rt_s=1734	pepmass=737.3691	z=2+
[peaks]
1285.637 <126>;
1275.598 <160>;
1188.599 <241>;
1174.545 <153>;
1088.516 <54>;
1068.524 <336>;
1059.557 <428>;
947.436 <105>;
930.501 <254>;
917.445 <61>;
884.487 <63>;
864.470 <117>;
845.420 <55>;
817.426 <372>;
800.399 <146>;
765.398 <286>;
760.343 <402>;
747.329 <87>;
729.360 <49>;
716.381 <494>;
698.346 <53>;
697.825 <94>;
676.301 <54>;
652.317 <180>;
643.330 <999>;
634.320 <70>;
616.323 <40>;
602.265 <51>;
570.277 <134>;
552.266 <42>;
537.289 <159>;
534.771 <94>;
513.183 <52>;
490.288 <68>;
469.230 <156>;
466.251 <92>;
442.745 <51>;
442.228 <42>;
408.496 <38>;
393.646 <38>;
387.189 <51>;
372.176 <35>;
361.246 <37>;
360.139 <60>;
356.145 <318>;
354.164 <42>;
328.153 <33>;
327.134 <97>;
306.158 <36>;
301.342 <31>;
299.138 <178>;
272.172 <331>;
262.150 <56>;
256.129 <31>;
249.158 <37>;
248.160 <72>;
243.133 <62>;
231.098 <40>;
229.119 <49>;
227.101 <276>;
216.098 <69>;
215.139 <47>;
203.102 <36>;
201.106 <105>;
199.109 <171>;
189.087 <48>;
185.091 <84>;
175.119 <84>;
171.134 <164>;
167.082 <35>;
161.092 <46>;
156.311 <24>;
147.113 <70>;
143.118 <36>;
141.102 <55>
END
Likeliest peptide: TSPEELTPEEITK
Posterior probability: 99%
Modifications: none; Chemical formula: C63H104N14O26; Theoretical neutral mass: 1472.7246 Da; Error: -0.7 ppm; Intensity explained: 40%; Bonds covered: 9 of 12; Protein's organism: Arabidopsis thaliana; Precursor neutral mass: 1472.724 Da; Order taken from the database: T1-S2, E5-L6, P8-E9
Identified fragments: 147.113 is y1+, 161.092 is a2+, 189.087 is b2+, 248.160 is y2+, 354.164 is internal EEL-H2O, 356.145 is internal PEE, 361.246 is y3+, 372.176 is internal EEL, 469.230 is internal PEEL, 490.288 is y4+, 570.277 is internal PEELT, 634.320 is y11-H2O++, 643.330 is y11++, 716.381 is y6+, 800.399 is y7-NH3+, 817.426 is y7+, 1059.557 is y9+, 1188.599 is y10+

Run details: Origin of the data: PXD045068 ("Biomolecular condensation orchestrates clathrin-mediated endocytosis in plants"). The biological material was derived from Arabidopsis thaliana. PSB-D Arabidopsis cell suspension cultures expressing AtEH1-linker-TurboID; biotinylated proteins streptavidin-enriched and digested; LC-MS/MS on Q Exactive; Mascot search; enrichment scored against unrelated-bait TurboID datasets. Conditions of this sample: strain: PSB-D; material: cell suspension culture. Cleavage enzyme: trypsin. Recorded on Q Exactive.